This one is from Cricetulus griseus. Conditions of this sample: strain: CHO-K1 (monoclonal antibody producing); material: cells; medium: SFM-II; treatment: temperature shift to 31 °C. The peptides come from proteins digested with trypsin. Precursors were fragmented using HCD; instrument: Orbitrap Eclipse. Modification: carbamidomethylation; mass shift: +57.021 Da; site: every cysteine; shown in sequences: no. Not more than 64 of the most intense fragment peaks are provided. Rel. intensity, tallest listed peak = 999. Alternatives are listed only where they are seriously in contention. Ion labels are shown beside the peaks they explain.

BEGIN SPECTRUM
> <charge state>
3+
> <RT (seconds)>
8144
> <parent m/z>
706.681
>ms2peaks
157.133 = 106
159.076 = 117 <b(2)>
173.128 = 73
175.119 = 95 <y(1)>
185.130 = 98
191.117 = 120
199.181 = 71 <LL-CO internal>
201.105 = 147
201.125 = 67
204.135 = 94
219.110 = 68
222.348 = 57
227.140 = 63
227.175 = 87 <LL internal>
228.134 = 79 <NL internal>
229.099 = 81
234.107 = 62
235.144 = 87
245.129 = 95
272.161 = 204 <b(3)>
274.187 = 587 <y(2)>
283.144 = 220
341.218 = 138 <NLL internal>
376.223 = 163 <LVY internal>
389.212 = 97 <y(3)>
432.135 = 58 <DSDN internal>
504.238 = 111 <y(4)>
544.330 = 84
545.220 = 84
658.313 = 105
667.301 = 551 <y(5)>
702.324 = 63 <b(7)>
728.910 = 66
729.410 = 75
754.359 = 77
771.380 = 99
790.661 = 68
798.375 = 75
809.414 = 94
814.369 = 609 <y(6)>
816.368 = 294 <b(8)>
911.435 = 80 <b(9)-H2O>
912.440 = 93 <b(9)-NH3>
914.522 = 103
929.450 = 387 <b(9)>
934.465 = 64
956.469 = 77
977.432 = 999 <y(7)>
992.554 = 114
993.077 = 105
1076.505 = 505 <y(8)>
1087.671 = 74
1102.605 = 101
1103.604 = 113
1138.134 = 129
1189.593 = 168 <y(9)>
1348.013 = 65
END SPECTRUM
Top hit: SALLDSDNLLVYFYDDVR (99%)
Calculated monoisotopic mass: 2117.0317 Da
Backbone bonds with an ion: 13 of 17